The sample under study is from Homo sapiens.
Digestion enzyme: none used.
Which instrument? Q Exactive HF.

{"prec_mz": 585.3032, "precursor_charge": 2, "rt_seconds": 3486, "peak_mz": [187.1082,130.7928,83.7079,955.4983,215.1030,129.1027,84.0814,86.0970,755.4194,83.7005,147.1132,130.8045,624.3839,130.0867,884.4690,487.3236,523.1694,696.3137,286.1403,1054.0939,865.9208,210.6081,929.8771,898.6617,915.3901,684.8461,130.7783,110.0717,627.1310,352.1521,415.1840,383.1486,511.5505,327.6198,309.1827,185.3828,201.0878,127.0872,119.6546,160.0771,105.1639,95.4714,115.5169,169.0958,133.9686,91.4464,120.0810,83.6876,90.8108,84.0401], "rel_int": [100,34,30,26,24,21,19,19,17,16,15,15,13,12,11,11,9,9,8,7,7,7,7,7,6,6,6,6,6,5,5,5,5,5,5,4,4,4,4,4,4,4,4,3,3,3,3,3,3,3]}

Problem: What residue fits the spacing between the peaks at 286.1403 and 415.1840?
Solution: The peaks are 129.0437 apart, matching glutamate (E) with residue mass 129.0426.

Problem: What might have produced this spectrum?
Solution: DVAEMHNILK, 99%

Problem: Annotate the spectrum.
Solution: [(187.1082, "a2"), (955.4983, "y8"), (215.1030, "b2"), (129.1027, "y1-18"), (84.0814, "imm(K-17)"), (86.0970, "imm(L/I)"), (755.4194, "y6"), (147.1132, "y1"), (624.3839, "y5"), (130.0867, "y1-17"), (884.4690, "y7"), (487.3236, "y4"), (286.1403, "b3"), (110.0717, "imm(H)"), (415.1840, "b4"), (383.1486, "internal MHN"), (201.0878, "internal AE")]

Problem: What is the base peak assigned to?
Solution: The ion a2 gives the peak at m/z 187.1082; it corresponds to the first 2 residues (DV), charge 1+, minus CO.

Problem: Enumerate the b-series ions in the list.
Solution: b2, b3 and b4.